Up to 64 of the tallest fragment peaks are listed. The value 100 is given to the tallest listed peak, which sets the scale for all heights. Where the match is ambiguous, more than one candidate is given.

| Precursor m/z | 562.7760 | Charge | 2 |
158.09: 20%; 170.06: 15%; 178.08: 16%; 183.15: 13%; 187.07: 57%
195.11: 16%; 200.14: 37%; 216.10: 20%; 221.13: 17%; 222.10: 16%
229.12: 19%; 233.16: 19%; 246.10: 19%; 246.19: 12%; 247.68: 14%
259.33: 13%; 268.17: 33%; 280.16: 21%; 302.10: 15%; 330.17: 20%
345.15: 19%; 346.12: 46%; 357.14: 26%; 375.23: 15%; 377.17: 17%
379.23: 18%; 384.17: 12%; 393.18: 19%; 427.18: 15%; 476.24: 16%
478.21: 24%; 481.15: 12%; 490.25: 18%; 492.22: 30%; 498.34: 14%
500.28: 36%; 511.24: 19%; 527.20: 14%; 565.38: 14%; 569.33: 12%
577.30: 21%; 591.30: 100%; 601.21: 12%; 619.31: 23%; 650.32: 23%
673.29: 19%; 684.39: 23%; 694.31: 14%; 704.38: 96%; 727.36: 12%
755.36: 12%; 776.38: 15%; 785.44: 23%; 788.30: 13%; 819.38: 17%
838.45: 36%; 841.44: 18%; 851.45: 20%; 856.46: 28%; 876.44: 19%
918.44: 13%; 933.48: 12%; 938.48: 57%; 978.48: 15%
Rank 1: DASFITDEVK, firm
Mods: none; Molecular formula: C49H77N11O19; Monoisotopic mass: 1123.5397 Da; Intensity explained: 28%; Backbone bonds with an ion: 6 of 9; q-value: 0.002; Source protein: Microsomal triglyceride transfer protein large subunit (Mttp, D4A1W8); Organism: Rattus norvegicus; Measured neutral mass: 1123.537 Da
Annotated peaks: 375.23 (y3), 490.25 (y4), 591.30 (y5), 704.38 (y6), 851.45 (y7), 938.48 (y8), 187.07 (b2), 346.12 (internal TDE)

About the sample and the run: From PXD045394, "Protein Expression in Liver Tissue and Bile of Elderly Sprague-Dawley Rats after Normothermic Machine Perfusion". The sample under study is from Rattus norvegicus. Experimental condition: strain: Sprague-Dawley; material: liver tissue. Proteolytic enzyme: trypsin. The instrument used was impact II.